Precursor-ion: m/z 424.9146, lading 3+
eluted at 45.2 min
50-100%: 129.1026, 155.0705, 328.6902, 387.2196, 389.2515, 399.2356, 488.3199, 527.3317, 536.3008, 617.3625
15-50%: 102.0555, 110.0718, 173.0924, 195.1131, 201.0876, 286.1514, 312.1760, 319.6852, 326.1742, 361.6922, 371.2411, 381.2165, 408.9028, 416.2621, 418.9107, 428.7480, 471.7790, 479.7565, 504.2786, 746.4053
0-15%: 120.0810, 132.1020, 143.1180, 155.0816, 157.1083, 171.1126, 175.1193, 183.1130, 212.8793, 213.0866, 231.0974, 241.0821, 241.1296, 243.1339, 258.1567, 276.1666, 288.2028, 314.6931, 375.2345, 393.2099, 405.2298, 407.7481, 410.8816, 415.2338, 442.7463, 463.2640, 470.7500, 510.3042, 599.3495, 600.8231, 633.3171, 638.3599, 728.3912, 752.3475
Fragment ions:
- y1 +L, 132.1020
- y2 +R, 288.2028
- y3 +T, 389.2515
- y4 +V, 488.3199
- y5 +E, 617.3625
- y6 +E, 746.4053
- b2 +RE, 286.1514
- b3 +L, 399.2356
- b4 +K, 527.3317
- b5²⁺ +E, 328.6902
- b6²⁺ +E, 393.2099
- b7²⁺ +V, 442.7463
- y5-H2O, 599.3495
- y6-H2O, 728.3912
- y7-H2O²⁺, 428.7480
- b4-NH3, 510.3042
- b5-H2O, 638.3599
- b5-H2O²⁺, 319.6852
- a2, 258.1567
- a3, 371.2411
- parent-H2O³⁺, 418.9107
- internal-EL, 243.1339
- E immonium, 102.0555
Proposed sequence: RELKEEVTRL (very strong)
Modified residues: none | Elemental formula: C54H97N17O18 | Calculated monoisotopic mass: 1271.7197 Da | Error: +1.7 ppm | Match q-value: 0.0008 | Protein match: Kinesin-like protein KIF1B (KIF1B, O60333) | Location: 370-379 | Measured neutral mass: 1271.722 Da | Order not shown by the fragments: R1-E2

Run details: The sample under study is from Homo sapiens. HLA-I complexes immunoprecipitated with cross-linked W6/32 antibody from 10^8 cells, C18 desalting, iRT spike-in; Easy-nLC 1200 with 450 mm C18 column, 120 min gradient, Q Exactive HF-X, DDA Top20 and DIA. Conditions of this sample: strain: HAP1; material: cultured cells; extract: HLA class I immunopeptides (W6/32 immunoprecipitation). No protease was added before measurement. Method used for fragmentation: HCD.